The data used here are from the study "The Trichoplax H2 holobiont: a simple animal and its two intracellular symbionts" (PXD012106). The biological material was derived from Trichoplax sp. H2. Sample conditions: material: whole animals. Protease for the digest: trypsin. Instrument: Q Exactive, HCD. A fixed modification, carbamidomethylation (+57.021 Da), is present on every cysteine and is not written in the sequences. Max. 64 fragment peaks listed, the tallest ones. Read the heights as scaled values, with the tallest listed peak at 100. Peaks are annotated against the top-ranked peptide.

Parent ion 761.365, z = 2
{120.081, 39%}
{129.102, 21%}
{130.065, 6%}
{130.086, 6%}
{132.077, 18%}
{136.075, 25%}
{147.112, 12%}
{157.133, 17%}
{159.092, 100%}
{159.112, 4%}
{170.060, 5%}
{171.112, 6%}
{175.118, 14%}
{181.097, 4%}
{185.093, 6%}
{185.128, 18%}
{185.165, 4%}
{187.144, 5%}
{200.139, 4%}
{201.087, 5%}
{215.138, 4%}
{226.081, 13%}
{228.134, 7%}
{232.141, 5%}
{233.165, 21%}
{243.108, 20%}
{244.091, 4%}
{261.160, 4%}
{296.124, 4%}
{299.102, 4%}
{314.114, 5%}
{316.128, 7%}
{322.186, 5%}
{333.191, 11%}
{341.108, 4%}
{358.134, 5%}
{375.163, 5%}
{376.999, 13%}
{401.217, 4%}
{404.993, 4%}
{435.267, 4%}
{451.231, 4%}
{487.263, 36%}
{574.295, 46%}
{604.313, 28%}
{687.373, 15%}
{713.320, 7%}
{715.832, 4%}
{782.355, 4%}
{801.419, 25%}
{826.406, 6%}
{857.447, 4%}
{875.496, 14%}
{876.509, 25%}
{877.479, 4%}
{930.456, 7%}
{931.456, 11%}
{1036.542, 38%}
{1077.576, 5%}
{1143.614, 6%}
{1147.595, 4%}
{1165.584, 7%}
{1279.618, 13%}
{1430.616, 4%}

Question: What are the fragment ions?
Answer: F immonium 120.081 | y1 175.118 | b2-NH3 226.081 | b2 243.108 | y2 322.186 | b3-NH3 341.108 | b3 358.134 | y3 451.231 | y9-NH3++ 574.295 | y5 713.320 | y6 826.406 | y8 1036.542 | y10 1279.618

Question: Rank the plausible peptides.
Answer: NQDQPILFDEFR
Match probability: 90%

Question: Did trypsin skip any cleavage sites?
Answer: Zero missed sites.

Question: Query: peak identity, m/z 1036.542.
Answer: m/z 1036.542 is identified as y8, representing the last 8 residues (PILFDEFR), charge 1+.

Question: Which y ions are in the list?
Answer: y1, y2, y3, y5, y6, y8 and y10.

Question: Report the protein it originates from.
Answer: Cupin-like domain-containing protein (TRIADDRAFT_64103, B3S1W2, Trichoplax adhaerens), residues 277 to 288.